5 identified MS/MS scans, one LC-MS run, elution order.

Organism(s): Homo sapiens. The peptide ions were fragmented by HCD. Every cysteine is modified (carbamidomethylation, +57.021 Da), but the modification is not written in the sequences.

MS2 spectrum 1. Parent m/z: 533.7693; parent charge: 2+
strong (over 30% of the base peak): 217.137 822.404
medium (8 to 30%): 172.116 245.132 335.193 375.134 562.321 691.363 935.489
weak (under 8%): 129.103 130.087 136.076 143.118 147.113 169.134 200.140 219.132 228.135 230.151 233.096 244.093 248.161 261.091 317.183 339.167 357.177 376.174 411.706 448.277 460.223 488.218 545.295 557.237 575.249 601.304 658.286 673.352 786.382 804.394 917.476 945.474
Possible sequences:
1. MLMENISTK (99%)
Theoretical neutral mass: 1065.5199 Da
Error: +3.9 ppm
Explained intensity: 89%
Protein: Tyrosine-protein phosphatase non-receptor type 6 (PTPN6, P29350)
Precursor neutral mass: 1065.524 Da
Ion assignments:
y1-H2O: 129.103
y1-NH3: 130.087
y1: 147.113
internal NI-CO: 200.140
a2: 217.137
internal NI: 228.135
y2-H2O: 230.151
internal ME-CO: 233.096
internal EN: 244.093
b2: 245.132
y2: 248.161
internal ME: 261.091
y3-H2O: 317.183
y3: 335.193
internal ENI-H2O: 339.167
internal ENI: 357.177
internal MEN: 375.134
b3: 376.174
y7++: 411.706
y4: 448.277
internal LMEN: 488.218
y5-NH3: 545.295
y5: 562.321
y6-H2O: 673.352
y6: 691.363
y7-H2O: 804.394
y7: 822.404
y8-H2O: 917.476
y8: 935.489

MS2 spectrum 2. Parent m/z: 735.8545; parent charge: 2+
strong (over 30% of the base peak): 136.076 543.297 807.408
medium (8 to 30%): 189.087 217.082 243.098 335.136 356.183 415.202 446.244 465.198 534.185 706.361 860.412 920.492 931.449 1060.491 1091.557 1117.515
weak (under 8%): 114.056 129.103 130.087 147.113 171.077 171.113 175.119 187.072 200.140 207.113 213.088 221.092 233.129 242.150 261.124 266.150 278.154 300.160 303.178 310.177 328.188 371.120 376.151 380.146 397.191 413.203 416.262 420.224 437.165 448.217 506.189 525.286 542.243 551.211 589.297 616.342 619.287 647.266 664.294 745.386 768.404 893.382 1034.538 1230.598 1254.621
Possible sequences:
1. SEYGNITYPPAMK (99%)
Theoretical neutral mass: 1469.6861 Da
Error: +5.7 ppm
Explained intensity: 59%
Protein: Tyrosine-protein phosphatase non-receptor type 6 (PTPN6, P29350)
Precursor neutral mass: 1469.694 Da
Ion assignments:
y1-H2O: 129.103
y1-NH3: 130.087
immonium Y: 136.076
y1: 147.113
a2: 189.087
b2: 217.082
internal YG: 221.092
y2-NH3: 261.124
internal PPA: 266.150
y2: 278.154
internal YGN: 335.136
b3: 380.146
internal PPAM: 397.191
b4: 437.165
y4: 446.244
internal YGNI: 448.217
b5-NH3: 534.185
y5: 543.297
b5: 551.211
b6-NH3: 647.266
b6: 664.294
y6: 706.361
y7: 807.408
y8: 920.492
y9: 1034.538
y10: 1091.557
y11: 1254.621

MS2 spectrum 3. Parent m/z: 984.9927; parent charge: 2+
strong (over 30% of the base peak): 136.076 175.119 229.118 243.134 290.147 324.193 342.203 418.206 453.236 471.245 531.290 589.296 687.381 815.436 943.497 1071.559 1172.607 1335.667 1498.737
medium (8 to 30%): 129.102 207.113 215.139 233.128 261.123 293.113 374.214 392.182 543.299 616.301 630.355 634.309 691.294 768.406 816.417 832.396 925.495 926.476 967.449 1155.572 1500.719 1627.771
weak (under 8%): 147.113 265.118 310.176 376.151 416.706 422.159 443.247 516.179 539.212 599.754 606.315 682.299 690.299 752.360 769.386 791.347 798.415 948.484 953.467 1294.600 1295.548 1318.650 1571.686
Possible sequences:
1. ELVEYYTQQQGVLQDR (99%)
Theoretical neutral mass: 1967.9589 Da
Error: +6.1 ppm
Explained intensity: 75%
Protein: Tyrosine-protein phosphatase non-receptor type 6 (PTPN6, P29350)
Precursor neutral mass: 1967.971 Da
Ion assignments:
immonium Y: 136.076
y1: 175.119
a2: 215.139
internal VE: 229.118
b2: 243.134
internal YT: 265.118
y2: 290.147
internal EY: 293.113
b3-H2O: 324.193
b3: 342.203
internal VEY: 392.182
y3: 418.206
a4: 443.247
b4-H2O: 453.236
b4: 471.245
y4: 531.290
a5: 606.315
b5-H2O: 616.301
y5: 630.355
b5: 634.309
y6: 687.381
y7-NH3: 798.415
y7: 815.436
y8-H2O: 925.495
y8-NH3: 926.476
y8: 943.497
y9: 1071.559
y10-NH3: 1155.572
y10: 1172.607
y11-NH3: 1318.650
y11: 1335.667
y12: 1498.737
y13: 1627.771

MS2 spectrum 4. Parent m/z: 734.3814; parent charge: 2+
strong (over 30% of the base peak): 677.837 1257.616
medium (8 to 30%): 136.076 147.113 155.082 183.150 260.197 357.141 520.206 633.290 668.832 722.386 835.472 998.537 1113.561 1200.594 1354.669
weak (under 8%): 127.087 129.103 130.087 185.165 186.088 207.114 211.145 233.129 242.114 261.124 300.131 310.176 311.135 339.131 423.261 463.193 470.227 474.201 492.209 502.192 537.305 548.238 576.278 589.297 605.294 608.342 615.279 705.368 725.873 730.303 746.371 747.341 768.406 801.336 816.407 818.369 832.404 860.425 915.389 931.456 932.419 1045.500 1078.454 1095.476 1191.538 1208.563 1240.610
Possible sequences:
1. IPGSDYINANYIK (99%)
Theoretical neutral mass: 1466.7405 Da
Error: +5.2 ppm
Explained intensity: 85%
Protein: Tyrosine-protein phosphatase non-receptor type 6 (PTPN6, P29350)
Precursor neutral mass: 1466.748 Da
Ion assignments:
internal PG-CO: 127.087
y1-H2O: 129.103
y1-NH3: 130.087
immonium Y: 136.076
y1: 147.113
internal PG: 155.082
a2: 183.150
internal NA: 186.088
b2: 211.145
internal PGS: 242.114
y2: 260.197
internal NAN: 300.131
internal PGSD: 357.141
y3: 423.261
internal NANY: 463.193
b5: 470.227
internal PGSDY: 520.206
y4: 537.305
a6: 605.294
y5: 608.342
b6-H2O: 615.279
b6: 633.290
y12-H2O++: 668.832
y12++: 677.837
y6: 722.386
p-NH3++: 725.873
b7: 746.371
y7: 835.472
b8: 860.425
b9: 931.456
y8: 998.537
b10: 1045.500
y9: 1113.561
b11-NH3: 1191.538
y10: 1200.594
b11: 1208.563
y11: 1257.616
y12: 1354.669

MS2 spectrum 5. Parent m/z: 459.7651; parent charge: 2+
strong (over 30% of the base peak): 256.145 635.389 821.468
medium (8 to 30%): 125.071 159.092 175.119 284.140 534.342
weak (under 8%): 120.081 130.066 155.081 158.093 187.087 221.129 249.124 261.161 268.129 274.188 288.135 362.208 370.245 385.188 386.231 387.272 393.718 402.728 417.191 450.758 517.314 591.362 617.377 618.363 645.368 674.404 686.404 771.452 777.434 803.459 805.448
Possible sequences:
1. PWTFLVR (99%)
Theoretical neutral mass: 917.5123 Da
Error: +3.6 ppm
Explained intensity: 86%
Protein: Tyrosine-protein phosphatase non-receptor type 6 (PTPN6, P29350)
Precursor neutral mass: 917.516 Da
Ion assignments:
immonium F: 120.081
y1-NH3: 158.093
immonium W: 159.092
y1: 175.119
internal TF-CO: 221.129
internal TF: 249.124
a2: 256.145
internal FL: 261.161
y2: 274.188
b2: 284.140
internal WT: 288.135
internal TFL: 362.208
y3-NH3: 370.245
b3: 385.188
y3: 387.272
y6-NH3++: 402.728
p-H2O++: 450.758
y4-NH3: 517.314
y4: 534.342
y5-H2O: 617.377
y5-NH3: 618.363
y5: 635.389
y6-H2O: 803.459
y6: 821.468